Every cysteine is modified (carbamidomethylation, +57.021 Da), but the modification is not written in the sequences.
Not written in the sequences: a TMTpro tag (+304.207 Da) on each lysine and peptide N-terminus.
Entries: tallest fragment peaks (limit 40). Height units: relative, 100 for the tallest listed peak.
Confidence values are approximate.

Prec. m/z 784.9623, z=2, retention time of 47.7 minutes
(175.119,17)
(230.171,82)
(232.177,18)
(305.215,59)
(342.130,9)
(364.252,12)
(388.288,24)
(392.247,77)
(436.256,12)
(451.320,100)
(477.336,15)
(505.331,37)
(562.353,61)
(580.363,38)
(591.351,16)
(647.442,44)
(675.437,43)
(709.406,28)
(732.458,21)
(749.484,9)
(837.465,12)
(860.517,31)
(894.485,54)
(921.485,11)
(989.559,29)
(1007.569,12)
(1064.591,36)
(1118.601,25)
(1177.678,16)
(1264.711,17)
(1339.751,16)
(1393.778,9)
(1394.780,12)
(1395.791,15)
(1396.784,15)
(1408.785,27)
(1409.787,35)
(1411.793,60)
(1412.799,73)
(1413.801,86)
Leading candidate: SLGLGQEEK
Reliability: 0.99
Runners-up: none in contention
Elemental formula: C56[13C]14H119N13[15N]4O22
Calculated mass: 1567.9067 Da
Precursor error: +2.2 ppm
Intensity explained: 57%
Neutral mass: 1567.910 Da
Order not fixed by the main ion series: none
Peak assignments: 451.320 (y1), 580.363 (y2), 709.406 (y3), 837.465 (y4), 894.485 (y5), 1007.569 (y6), 1064.591 (y7), 1177.678 (y8), 392.247 (b1), 505.331 (b2), 562.353 (b3), 675.437 (b4), 732.458 (b5), 860.517 (b6), 989.559 (b7), 1118.601 (b8), 364.252 (a1), 477.336 (a2), 647.442 (a4), 305.215 (tag ion)

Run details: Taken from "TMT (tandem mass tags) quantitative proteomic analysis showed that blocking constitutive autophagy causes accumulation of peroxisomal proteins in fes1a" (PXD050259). The sample was obtained from Arabidopsis thaliana. Conditions of this sample: material: seedlings; medium: MS solid medium. Peptides were generated by digestion with trypsin. Spectra from Q Exactive HF, fragmentation method HCD.